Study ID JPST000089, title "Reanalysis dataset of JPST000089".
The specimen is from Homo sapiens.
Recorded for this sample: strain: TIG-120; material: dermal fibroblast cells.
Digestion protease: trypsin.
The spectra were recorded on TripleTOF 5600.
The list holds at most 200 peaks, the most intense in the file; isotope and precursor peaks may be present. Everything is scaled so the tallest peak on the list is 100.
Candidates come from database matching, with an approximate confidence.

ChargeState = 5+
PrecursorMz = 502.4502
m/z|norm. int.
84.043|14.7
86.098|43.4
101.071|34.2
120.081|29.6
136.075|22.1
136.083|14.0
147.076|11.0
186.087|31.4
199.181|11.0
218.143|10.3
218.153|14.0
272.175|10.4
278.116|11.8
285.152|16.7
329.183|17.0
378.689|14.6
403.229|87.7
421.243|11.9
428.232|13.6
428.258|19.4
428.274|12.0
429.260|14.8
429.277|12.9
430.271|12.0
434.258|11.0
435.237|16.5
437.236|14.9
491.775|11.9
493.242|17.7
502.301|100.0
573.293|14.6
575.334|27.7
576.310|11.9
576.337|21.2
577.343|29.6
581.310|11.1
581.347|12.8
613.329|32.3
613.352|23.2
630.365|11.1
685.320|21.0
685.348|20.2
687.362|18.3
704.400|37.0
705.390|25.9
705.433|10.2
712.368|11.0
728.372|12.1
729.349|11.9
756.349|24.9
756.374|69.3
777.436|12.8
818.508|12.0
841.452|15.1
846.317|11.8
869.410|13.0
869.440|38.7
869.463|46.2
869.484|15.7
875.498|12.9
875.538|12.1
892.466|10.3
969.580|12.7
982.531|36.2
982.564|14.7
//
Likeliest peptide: TSRPENAIIYNNNEDFQVGQAK, near certain
PTMs: none
Elemental formula: C107H166N32O38
Calculated mass: 2507.2041 Da
Error: +4.2 ppm
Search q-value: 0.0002
Organism: Homo sapiens
Observed mass: 2507.215 Da
Order taken from the database: T1-N6, N13-E14, Q17-V18, G19-Q20, A21-K22
Explained peaks:
ion	m/z
y2	218.153
y4	403.229
y6	630.365
y7	777.436
y8	892.466
b6	685.320
b7	756.374
b7^2	378.689
b8	869.440
b8^2	435.237
b9	982.531
b9^2	491.775
b10^2	573.293
b12^2	687.362
y3-NH3	329.183
y6-NH3	613.329
a7	728.372
a8	841.452
internal NA	186.087
internal YN	278.116
imm E-H2O	84.043
imm L/I	86.098
imm Q	101.071
imm F	120.081
imm Y	136.075